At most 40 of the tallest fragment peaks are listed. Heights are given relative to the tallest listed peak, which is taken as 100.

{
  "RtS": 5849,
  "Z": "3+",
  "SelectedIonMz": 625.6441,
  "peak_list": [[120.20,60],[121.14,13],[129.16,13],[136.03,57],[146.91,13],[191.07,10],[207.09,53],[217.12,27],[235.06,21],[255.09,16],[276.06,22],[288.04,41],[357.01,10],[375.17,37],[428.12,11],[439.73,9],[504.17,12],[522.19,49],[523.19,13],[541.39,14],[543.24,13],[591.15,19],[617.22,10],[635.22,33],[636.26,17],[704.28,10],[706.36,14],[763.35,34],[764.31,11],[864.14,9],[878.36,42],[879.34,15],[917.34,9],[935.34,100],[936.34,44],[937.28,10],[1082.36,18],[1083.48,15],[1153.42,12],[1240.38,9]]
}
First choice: AYSEALSAFGN(+0.98)GALFVEK (more likely than not, 80%)
Fragment ions: [(146.91, "y1"), (276.06, "y2"), (375.17, "y3"), (522.19, "y4"), (706.36, "y6"), (763.35, "y7"), (878.36, "y8"), (439.73, "y8(2+)"), (935.34, "y9"), (1082.36, "y10"), (1153.42, "y11"), (235.06, "b2"), (1240.38, "b13"), (917.34, "y9-H2O"), (617.22, "b6-H2O"), (207.09, "a2"), (504.17, "b5-H2O or y4-H2O"), (635.22, "b6 or y5"), (136.03, "immonium Y"), (523.19, "y4 iso1"), (764.31, "y7 iso1"), (879.34, "y8 iso1"), (936.34, "y9 iso1"), (1083.48, "y10 iso1")]

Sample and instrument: Species: Xenopus laevis. Conditions of this sample: material: egg extract; extract: biotinylated H3.3 N-terminal tail peptide pull-down, streptavidin beads. Proteolysis: trypsin. The instrument in this experiment was Orbitrap Fusion; ions were fragmented by HCD. MS2 resolution: low (0.5 m/z tolerance).